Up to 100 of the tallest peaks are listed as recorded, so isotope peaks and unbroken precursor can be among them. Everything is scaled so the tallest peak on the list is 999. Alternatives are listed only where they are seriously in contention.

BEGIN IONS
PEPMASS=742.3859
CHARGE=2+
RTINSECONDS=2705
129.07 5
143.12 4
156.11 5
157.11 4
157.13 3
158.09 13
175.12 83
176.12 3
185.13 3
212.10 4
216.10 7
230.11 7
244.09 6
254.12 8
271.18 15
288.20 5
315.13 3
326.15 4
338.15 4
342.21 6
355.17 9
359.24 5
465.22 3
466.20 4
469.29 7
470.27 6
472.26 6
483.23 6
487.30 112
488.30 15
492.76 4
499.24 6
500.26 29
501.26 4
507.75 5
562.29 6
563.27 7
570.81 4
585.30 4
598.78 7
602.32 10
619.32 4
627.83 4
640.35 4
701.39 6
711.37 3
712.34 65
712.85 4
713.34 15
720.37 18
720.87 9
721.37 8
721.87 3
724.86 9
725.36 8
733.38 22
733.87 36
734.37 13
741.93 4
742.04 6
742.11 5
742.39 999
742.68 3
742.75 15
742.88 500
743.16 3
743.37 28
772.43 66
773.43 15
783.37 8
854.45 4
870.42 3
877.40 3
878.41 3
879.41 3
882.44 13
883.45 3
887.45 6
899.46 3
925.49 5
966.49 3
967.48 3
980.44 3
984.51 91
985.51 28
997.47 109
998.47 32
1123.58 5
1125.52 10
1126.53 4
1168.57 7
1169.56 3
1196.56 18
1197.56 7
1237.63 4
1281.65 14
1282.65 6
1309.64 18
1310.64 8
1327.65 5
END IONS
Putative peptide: GATNRPDAVDQALR (prob. 0.99)
Modifications: none
Calculated mass: 1482.7539 Da
Precursor error: +2.3 ppm
Cleavages seen: 12 of 13
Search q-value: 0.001
Termini: one end was not made by the enzyme
Order not fixed by the main ion series: G1-A2
Annotated peaks: 129.07 b2, 157.11 y1-H2O, 157.13 AL-CO internal, 158.09 y1-NH3, 175.12 y1, 176.12 y1 isotope, 185.13 AL internal, 212.10 b3-H2O, 216.10 TN internal, 230.11 b3, 244.09 DQ internal, 271.18 y2-NH3, 288.20 y2, 315.13 DQA internal, 326.15 b4-H2O, 342.21 y3-NH3, 359.24 y3, 469.29 y4-H2O, 470.27 y4-NH3, 472.26 a5, 483.23 b5-NH3, 487.30 y4, 488.30 y4 isotope, 492.76 y9++, 499.24 b10++, 500.26 b5, 501.26 b5 isotope, 562.29 y10-NH3++, 563.27 b11++, 570.81 y10++, 585.30 y5-NH3, 598.78 b12++, 602.32 y5, 619.32 y11-NH3++, 627.83 y11++, 701.39 y6, 712.34 b7, 713.34 b7 isotope, 733.38 prec-H2O++, 733.87 prec-NH3++, 734.37 prec-NH3++ isotope, 742.39 prec++, 772.43 y7, 773.43 y7 isotope, 783.37 b8, 854.45 a9, 870.42 y8-NH3, 882.44 b9, 883.45 b9 isotope, 887.45 y8, 966.49 y9-H2O, 967.48 y9-NH3, 980.44 b10-NH3, 984.51 y9, 985.51 y9 isotope, 997.47 b10, 998.47 b10 isotope, 1123.58 y10-NH3, 1125.52 b11, 1126.53 b11 isotope, 1168.57 a12, 1196.56 b12, 1197.56 b12 isotope, 1237.63 y11-NH3, 1281.65 a13, 1282.65 a13 isotope, 1309.64 b13, 1310.64 b13 isotope

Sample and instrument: Sample conditions: organism: Metallosphaera javensis; material: whole cells; treatment: none (host monoculture). Digestion protease: trypsin. The instrument was Orbitrap Exploris 480, and the fragmentation method was HCD.